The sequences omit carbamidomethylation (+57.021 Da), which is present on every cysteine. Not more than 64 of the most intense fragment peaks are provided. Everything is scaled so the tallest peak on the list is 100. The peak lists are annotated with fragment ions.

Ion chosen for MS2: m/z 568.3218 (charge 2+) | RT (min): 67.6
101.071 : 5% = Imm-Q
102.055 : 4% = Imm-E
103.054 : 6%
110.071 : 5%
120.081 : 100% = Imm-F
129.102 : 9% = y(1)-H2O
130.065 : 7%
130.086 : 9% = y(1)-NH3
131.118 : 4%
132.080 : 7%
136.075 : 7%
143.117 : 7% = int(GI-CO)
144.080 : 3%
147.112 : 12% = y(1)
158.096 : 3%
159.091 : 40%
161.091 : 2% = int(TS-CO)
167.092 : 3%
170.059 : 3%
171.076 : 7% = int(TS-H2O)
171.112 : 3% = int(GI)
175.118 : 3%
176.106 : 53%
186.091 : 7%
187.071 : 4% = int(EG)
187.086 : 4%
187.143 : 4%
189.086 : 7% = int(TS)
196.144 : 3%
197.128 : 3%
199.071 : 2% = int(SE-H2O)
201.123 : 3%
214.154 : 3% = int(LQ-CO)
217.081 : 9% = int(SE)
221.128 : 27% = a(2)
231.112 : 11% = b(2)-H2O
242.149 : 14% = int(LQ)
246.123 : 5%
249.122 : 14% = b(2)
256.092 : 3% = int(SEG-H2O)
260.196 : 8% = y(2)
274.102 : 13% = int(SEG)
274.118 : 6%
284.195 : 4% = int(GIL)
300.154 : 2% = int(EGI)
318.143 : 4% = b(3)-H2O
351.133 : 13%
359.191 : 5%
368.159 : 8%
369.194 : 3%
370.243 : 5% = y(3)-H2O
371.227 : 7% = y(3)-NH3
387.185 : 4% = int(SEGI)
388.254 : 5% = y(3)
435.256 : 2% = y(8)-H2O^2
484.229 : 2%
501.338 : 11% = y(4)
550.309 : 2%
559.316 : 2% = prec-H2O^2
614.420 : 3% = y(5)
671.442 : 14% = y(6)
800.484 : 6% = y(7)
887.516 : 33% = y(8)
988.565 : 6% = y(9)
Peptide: FTSEGILQIK
Estimated probability: 99%
Other candidates: nothing close
Modifications: none
Formula: C52H86N12O16
Explained intensity: 64%
Backbone bonds with an ion: 9 of 9
Source protein: Bm8701 (Bm8701, A0A0H5S1Y9)
Location: 158-167
Order taken from the database: none

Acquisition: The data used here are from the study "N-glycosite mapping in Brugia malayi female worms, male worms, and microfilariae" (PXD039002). Source organism: Brugia malayi. Sample details: material: microfilariae; time: microfilariae; treatment: PNGase F deglycosylation in 18O water; extract: total tryptic peptides (no enrichment). The protease here was trypsin. Measured on Q Exactive (HCD).